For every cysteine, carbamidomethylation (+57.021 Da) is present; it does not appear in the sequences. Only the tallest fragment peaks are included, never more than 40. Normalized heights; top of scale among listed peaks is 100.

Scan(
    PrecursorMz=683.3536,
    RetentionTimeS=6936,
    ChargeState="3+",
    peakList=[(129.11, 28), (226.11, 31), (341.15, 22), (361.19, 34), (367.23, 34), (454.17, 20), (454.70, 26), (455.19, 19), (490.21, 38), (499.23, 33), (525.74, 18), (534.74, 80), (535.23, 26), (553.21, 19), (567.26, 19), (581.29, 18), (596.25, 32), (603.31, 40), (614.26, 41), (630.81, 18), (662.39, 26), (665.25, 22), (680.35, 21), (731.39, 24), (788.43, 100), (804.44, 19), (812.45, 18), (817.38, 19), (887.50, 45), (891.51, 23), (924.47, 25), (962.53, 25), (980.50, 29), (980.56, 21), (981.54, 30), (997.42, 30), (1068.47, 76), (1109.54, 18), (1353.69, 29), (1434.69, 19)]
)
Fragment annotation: 361.19 y3; 603.31 y5; 731.39 y6; 788.43 y7; 887.50 y8; 924.47 y18(2+); 567.26 b6; 680.35 b7; 817.38 b8; 581.29 b12(2+); 630.81 b13(2+)
ID: LSGGDHIHSGTVVGKLEGER 90%
PTMs: none
Calculated mass: 2047.0447 Da
Precursor mass error: -2.8 ppm
Backbone bonds with an ion: 9 of 19
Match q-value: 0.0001
Neutral mass: 2047.039 Da

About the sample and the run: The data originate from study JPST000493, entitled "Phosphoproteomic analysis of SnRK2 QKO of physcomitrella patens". Conditions of this sample: organism: Physcomitrella patens. Enzyme used for proteolysis: trypsin. Measurements were performed with TripleTOF 5600 as the instrument.